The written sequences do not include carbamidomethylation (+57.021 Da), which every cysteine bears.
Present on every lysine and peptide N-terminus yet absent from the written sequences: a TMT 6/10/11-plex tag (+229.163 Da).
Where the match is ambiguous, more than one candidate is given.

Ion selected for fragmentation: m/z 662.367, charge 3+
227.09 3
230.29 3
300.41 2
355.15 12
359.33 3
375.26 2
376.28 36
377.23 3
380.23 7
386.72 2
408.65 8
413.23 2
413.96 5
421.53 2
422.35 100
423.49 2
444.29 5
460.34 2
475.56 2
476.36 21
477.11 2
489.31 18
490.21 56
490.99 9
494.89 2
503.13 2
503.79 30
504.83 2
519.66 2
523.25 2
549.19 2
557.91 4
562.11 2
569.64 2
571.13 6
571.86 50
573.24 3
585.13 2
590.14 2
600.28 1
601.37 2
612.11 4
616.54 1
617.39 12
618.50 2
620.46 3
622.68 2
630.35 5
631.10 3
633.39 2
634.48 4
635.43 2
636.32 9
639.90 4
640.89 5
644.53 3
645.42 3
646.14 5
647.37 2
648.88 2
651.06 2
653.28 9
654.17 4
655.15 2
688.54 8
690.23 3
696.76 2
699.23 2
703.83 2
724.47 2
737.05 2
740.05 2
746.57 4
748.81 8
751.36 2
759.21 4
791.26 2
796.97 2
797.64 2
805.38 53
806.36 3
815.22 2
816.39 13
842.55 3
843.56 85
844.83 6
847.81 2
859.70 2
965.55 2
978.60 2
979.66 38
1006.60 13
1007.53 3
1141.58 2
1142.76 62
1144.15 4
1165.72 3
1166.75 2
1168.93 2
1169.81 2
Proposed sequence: TLPAM[Oxidation]GYYPEQIK - 99%
Mods: oxidation on M5
Molecular formula: C86[13C]8H147N17[15N]2O25S
Backbone bonds with an ion: 8 of 12
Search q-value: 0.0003
Source protein: Cobalamin synthesis protein P47K (PAPYR_6463, A0ABQ8UME8)
Residues: 931-943
Protein's organism: Paratrimastix pyriformis
Labelled peaks: y5^2 422.35; y5 843.56; b8 1142.76; b7^2 490.21; b12^2 805.38; b8^2 571.86; b7 979.66; y1 376.28; y6^2 503.79; y2 489.31; y6 1006.60; b6 816.39; y3 617.39; b11^2 748.81; b6^2 408.65; b2 444.29; y4 746.57; b9^2 620.46; y6 13C 1007.53; y1 13C 377.23; y3 13C 618.50

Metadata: The origin of the sample is Paratrimastix pyriformis. Sample conditions: material: cells; tmt channels: differential centrifugation subcellular fractions (LOPIT). Digest: trypsin. Fragmentation: CID; instrument: Orbitrap Fusion. Fragment masses are of low resolution, good to about 0.5 m/z.